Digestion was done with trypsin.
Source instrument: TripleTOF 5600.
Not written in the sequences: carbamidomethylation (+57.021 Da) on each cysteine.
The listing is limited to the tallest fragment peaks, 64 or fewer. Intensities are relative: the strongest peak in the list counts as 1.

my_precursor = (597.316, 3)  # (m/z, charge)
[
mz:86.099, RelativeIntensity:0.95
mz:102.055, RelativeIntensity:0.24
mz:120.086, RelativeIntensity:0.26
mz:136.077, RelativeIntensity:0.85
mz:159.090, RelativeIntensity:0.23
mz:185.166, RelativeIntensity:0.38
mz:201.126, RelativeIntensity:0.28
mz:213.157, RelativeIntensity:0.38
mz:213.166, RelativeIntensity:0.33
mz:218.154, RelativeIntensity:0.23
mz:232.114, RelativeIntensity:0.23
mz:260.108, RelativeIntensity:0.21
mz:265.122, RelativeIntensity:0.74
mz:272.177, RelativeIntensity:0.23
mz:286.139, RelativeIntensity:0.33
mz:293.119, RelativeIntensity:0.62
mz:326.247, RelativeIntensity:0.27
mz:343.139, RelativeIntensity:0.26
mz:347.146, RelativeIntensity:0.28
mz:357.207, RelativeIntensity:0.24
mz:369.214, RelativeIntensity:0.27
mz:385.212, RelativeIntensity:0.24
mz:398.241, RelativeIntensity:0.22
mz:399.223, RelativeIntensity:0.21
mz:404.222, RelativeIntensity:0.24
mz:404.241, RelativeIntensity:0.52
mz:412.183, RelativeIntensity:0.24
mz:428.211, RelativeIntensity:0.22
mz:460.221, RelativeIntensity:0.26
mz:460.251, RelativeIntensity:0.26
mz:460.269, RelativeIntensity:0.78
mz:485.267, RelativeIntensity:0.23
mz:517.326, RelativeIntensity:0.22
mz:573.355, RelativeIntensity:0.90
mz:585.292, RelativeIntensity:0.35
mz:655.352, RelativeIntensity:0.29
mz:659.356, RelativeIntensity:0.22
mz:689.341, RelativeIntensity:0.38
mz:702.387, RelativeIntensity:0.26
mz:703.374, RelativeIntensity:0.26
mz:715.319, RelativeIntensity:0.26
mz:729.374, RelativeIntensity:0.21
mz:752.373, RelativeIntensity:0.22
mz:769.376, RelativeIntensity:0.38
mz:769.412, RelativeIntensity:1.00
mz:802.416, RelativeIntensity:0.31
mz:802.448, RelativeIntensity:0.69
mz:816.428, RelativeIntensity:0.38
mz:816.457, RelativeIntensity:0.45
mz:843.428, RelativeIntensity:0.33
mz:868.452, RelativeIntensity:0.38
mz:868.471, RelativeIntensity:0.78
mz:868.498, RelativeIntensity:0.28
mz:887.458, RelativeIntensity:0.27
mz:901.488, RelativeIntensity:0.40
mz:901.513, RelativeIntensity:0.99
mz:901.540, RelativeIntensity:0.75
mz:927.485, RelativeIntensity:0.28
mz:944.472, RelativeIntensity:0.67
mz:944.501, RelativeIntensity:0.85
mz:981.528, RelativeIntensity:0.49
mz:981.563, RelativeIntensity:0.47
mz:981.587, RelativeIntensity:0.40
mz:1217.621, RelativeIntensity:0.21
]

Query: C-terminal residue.
That is arginine (R).

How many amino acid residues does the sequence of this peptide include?
The peptide has 16 residues.

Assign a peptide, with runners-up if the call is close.
LSCVISSVGANEIWVR (prob. 99%)

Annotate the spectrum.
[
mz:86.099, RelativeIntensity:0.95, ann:immonium L/I
mz:102.055, RelativeIntensity:0.24, ann:immonium E
mz:120.086, RelativeIntensity:0.26, ann:?
mz:136.077, RelativeIntensity:0.85, ann:?
mz:159.090, RelativeIntensity:0.23, ann:immonium W
mz:185.166, RelativeIntensity:0.38, ann:?
mz:201.126, RelativeIntensity:0.28, ann:b2
mz:213.157, RelativeIntensity:0.38, ann:?
mz:213.166, RelativeIntensity:0.33, ann:?
mz:218.154, RelativeIntensity:0.23, ann:?
mz:232.114, RelativeIntensity:0.23, ann:?
mz:260.108, RelativeIntensity:0.21, ann:?
mz:265.122, RelativeIntensity:0.74, ann:?
mz:272.177, RelativeIntensity:0.23, ann:?
mz:286.139, RelativeIntensity:0.33, ann:?
mz:293.119, RelativeIntensity:0.62, ann:?
mz:326.247, RelativeIntensity:0.27, ann:?
mz:343.139, RelativeIntensity:0.26, ann:b3-H2O
mz:347.146, RelativeIntensity:0.28, ann:?
mz:357.207, RelativeIntensity:0.24, ann:?
mz:369.214, RelativeIntensity:0.27, ann:?
mz:385.212, RelativeIntensity:0.24, ann:?
mz:398.241, RelativeIntensity:0.22, ann:?
mz:399.223, RelativeIntensity:0.21, ann:?
mz:404.222, RelativeIntensity:0.24, ann:?
mz:404.241, RelativeIntensity:0.52, ann:?
mz:412.183, RelativeIntensity:0.24, ann:?
mz:428.211, RelativeIntensity:0.22, ann:int(ANEI)
mz:460.221, RelativeIntensity:0.26, ann:b4
mz:460.251, RelativeIntensity:0.26, ann:?
mz:460.269, RelativeIntensity:0.78, ann:y3
mz:485.267, RelativeIntensity:0.23, ann:?
mz:517.326, RelativeIntensity:0.22, ann:?
mz:573.355, RelativeIntensity:0.90, ann:y4
mz:585.292, RelativeIntensity:0.35, ann:?
mz:655.352, RelativeIntensity:0.29, ann:?
mz:659.356, RelativeIntensity:0.22, ann:?
mz:689.341, RelativeIntensity:0.38, ann:?
mz:702.387, RelativeIntensity:0.26, ann:y5
mz:703.374, RelativeIntensity:0.26, ann:?
mz:715.319, RelativeIntensity:0.26, ann:?
mz:729.374, RelativeIntensity:0.21, ann:b7-H2O
mz:752.373, RelativeIntensity:0.22, ann:?
mz:769.376, RelativeIntensity:0.38, ann:?
mz:769.412, RelativeIntensity:1.00, ann:?
mz:802.416, RelativeIntensity:0.31, ann:?
mz:802.448, RelativeIntensity:0.69, ann:?
mz:816.428, RelativeIntensity:0.38, ann:y6
mz:816.457, RelativeIntensity:0.45, ann:?
mz:843.428, RelativeIntensity:0.33, ann:?
mz:868.452, RelativeIntensity:0.38, ann:?
mz:868.471, RelativeIntensity:0.78, ann:?
mz:868.498, RelativeIntensity:0.28, ann:?
mz:887.458, RelativeIntensity:0.27, ann:y7
mz:901.488, RelativeIntensity:0.40, ann:?
mz:901.513, RelativeIntensity:0.99, ann:?
mz:901.540, RelativeIntensity:0.75, ann:?
mz:927.485, RelativeIntensity:0.28, ann:y8-NH3
mz:944.472, RelativeIntensity:0.67, ann:?
mz:944.501, RelativeIntensity:0.85, ann:y8
mz:981.528, RelativeIntensity:0.49, ann:?
mz:981.563, RelativeIntensity:0.47, ann:?
mz:981.587, RelativeIntensity:0.40, ann:?
mz:1217.621, RelativeIntensity:0.21, ann:y11
]

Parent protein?
Sin3 histone deacetylase corepressor complex component SDS3 (SUDS3, Q9H7L9), residues 285 to 300.

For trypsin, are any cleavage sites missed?
No missed sites.

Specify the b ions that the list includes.
b2 and b4.

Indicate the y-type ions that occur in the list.
y3, y4, y5, y6, y7, y8 and y11.